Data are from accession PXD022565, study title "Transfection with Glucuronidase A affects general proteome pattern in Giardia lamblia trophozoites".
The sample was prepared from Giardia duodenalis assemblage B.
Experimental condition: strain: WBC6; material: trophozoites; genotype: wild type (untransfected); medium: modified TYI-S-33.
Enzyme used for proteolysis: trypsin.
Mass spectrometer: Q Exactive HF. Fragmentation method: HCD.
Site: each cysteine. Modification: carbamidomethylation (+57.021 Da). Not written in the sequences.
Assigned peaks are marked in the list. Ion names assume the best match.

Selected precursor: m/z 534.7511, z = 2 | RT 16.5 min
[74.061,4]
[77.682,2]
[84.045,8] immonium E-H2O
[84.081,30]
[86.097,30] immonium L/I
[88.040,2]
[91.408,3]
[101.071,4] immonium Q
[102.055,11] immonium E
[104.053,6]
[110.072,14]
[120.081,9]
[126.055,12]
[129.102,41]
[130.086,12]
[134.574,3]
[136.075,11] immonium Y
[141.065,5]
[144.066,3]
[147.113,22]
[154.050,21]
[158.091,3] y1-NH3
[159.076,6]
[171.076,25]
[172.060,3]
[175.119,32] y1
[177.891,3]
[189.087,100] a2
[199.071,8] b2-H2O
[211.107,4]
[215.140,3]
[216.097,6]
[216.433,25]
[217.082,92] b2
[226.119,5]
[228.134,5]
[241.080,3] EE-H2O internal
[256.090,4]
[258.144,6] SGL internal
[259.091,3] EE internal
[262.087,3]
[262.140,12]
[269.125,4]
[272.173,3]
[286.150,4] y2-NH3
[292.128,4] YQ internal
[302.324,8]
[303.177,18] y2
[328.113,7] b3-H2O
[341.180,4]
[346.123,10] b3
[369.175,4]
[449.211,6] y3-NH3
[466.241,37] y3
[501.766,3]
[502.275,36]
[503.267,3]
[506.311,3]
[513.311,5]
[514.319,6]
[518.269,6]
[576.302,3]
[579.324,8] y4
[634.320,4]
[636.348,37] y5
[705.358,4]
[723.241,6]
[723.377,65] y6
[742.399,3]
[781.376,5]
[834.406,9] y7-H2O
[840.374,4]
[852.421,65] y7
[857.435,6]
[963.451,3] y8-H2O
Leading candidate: SEESGLYQR
Confidence: firm
Modifications: none
Bonds covered: 7 of 8
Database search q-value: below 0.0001
Stretches of unproven order: S1-E2